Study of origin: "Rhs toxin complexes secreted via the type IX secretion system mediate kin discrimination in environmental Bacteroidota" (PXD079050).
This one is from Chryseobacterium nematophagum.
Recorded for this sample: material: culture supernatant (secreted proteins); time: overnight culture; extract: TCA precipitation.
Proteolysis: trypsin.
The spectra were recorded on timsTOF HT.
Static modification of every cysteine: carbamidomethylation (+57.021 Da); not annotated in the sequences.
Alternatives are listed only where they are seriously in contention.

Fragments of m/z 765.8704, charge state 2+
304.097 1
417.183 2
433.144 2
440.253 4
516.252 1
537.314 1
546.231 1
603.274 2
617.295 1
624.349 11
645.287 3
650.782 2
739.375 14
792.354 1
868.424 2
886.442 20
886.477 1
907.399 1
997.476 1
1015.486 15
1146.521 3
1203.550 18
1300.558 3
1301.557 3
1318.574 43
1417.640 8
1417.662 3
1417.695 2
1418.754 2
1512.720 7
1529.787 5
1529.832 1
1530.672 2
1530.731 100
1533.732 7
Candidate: LVS[+27.9949]GMEFDSSFKR
Assignment confidence: very likely
Modifications: formylation on S3 | Intensity explained: 86% | Cleavages seen: 9 of 12 | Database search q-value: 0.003 | Source protein: peptidylprolyl isomerase (D1631_10020, A0A3M7TKY7) | Organism: Chryseobacterium nematophagum | Order not shown by the fragments: S10-R13
Ion assignments: precursor at 1530.731, y11 at 1318.574, y7 at 886.442, y10 at 1203.550, y8 at 1015.486, y6 at 739.375, y5 at 624.349, y12 at 1417.640, y9 at 1146.521, y11-NH3 at 1301.557, b6 at 645.287, y11-H2O at 1300.558, y11-H2O²⁺ at 650.782, y7-H2O at 868.424, b5 at 516.252, internal-S[+27.9949]GM at 304.097, a6 at 617.295, y8-H2O at 997.476, b7 at 792.354, b8 at 907.399, y4 at 537.314